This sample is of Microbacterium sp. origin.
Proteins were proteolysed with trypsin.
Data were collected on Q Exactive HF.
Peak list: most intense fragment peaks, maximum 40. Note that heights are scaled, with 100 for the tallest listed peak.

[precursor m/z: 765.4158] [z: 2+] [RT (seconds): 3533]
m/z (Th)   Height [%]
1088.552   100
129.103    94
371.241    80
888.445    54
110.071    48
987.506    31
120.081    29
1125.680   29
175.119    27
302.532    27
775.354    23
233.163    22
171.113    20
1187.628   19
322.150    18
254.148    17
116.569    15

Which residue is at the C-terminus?
Arginine, i.e. R.

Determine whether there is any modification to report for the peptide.
No, none.

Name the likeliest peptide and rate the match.
LGTAVTVLSSDDPVR
Confidence: 0.99

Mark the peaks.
{"b2": 171.113, "y1": 175.119, "b3-H2O": 254.148, "y3": 371.241, "y7": 775.354, "y8": 888.445, "y9": 987.506, "y10": 1088.552, "y11": 1187.628}